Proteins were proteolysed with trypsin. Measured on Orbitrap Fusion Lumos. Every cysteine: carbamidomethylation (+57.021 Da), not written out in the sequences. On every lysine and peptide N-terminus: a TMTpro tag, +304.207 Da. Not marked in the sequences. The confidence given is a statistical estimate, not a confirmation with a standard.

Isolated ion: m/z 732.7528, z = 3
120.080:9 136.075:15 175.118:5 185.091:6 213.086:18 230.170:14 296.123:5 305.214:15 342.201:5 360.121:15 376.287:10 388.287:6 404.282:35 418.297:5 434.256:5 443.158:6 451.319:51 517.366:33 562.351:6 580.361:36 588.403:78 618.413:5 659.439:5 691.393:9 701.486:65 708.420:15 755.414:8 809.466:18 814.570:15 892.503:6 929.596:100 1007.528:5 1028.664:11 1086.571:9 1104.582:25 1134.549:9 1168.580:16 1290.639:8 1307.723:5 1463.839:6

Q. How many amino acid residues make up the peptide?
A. Residues: 14.

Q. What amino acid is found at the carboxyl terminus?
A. K = lysine.

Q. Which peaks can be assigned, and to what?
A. y1 +K (451.319), y2 +E (580.361), y3 +Q (708.420), y4 +T (809.466), y7 +PDM[Oxidation] (1168.580), b1 +V (404.282), b2 +L (517.366), b3 +A (588.403), b4 +L (701.486), b5 +L (814.570), b6 +D (929.596), b7 +V (1028.664), y2-H2O (562.351), y3-NH3 (691.393), y5-CH4SO (892.503), y6-CH4SO (1007.528), y7-CH4SO (1104.582), a1 (376.287), PD-CO internal (185.091), PD internal (213.086), LLD internal (342.201), PDM[Oxidation] internal (360.121), tag ion (305.214)

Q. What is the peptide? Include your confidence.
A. VLALLDVPDM[Oxidation]TQEK, probability 99%

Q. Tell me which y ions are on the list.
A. y1, y2, y3, y4 and y7.